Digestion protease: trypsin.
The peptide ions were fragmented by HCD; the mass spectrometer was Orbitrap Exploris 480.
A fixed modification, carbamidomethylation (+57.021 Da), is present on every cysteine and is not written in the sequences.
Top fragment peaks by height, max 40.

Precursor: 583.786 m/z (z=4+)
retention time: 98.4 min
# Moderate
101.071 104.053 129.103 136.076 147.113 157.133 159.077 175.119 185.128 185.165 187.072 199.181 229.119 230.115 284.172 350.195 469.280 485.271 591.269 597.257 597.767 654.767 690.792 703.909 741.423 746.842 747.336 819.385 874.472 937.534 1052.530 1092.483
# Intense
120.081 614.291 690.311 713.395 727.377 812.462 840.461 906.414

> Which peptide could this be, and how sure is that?
LSHEFIILADTGESEVFCHK 99%

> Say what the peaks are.
147.113: y(1)
284.172: y(2)
591.269: y(4)
819.385: y(6)
906.414: y(7)
1092.483: y(9)
597.257: y(10)^2
690.311: y(12)^2
746.842: y(13)^2
614.291: b(5)
727.377: b(6)
840.461: b(7)
129.103: y(1)-18
812.462: a(7)
157.133: int LA-28
159.077: int TG
185.128: int LA
187.072: int AD
229.119: int EV
120.081: Imm-F

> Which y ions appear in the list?
y1, y2, y4, y6, y7, y9, y10, y12 and y13.

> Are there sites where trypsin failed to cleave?
It has none.

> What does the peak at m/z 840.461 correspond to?
m/z 840.461 represents b(7), namely the first 7 residues (LSHEFII), charge 1+.

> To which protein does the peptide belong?
Proline--tRNA ligase (proS, Q1MIJ6, Rhizobium johnstonii), residues 206 to 225; it is shared, with other genes numbering 1.